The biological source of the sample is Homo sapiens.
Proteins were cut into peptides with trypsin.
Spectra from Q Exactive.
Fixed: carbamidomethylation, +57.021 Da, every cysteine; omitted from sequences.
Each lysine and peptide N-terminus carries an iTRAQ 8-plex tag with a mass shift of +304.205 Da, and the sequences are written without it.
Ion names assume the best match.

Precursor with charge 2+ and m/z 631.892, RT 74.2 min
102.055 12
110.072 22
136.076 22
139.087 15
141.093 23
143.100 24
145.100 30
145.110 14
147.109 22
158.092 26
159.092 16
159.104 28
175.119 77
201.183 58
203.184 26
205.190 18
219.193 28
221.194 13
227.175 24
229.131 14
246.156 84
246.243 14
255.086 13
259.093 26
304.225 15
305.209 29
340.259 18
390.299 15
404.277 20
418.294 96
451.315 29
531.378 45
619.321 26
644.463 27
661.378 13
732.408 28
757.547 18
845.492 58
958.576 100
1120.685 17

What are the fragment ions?
102.055 -> immonium E | 158.092 -> y1-NH3 | 175.119 -> y1 | 227.175 -> LI internal | 229.131 -> y2-NH3 | 246.156 -> y2 | 340.259 -> LIL internal | 390.299 -> a1 | 418.294 -> b1 | 531.378 -> b2 | 619.321 -> y5 | 644.463 -> b3 | 732.408 -> y6 | 757.547 -> b4 | 845.492 -> y7

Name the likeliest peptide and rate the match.
LLILMEAR - 99%

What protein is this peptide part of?
Isoleucine--tRNA ligase, cytoplasmic (IARS1, P41252), residues 255 to 262.

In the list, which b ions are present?
b1, b2, b3 and b4.